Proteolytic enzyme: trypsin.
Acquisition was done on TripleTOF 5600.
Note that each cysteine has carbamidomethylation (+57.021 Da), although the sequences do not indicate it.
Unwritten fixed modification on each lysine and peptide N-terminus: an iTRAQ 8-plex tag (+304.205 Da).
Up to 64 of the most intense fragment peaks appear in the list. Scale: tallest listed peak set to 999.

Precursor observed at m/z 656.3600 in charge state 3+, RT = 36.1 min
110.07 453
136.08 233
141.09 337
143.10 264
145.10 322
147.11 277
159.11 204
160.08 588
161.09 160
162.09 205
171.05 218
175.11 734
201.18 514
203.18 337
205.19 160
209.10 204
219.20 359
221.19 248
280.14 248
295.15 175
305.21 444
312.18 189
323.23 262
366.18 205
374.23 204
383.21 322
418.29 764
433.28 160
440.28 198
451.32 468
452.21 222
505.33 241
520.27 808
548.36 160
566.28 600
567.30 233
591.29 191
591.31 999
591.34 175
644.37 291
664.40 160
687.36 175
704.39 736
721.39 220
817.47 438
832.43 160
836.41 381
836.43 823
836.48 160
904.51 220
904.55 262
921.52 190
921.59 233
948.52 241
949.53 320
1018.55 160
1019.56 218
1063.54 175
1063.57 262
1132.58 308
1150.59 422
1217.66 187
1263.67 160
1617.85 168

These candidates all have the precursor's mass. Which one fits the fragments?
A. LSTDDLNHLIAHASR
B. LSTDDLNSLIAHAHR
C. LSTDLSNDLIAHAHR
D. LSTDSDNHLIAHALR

LSTDDLNSLIAHAHR, choice B.

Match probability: 0.99
Assigned peaks: 110.07 -> imm. H | 280.14 -> internal AHA | 295.15 -> y2-17 | 305.21 -> tag ion | 312.18 -> y2 | 383.21 -> y3 | 418.29 -> b1 | 505.33 -> b2 | 520.27 -> y4 | 591.31 -> y5 | 687.36 -> y6-17 | 704.39 -> y6 | 721.39 -> b4 | 817.47 -> y7 | 836.43 -> b5 | 904.51 -> y8 | 1018.55 -> y9 | 1063.57 -> b7 | 1132.58 -> b8-18 | 1150.59 -> b8 | 1263.67 -> b9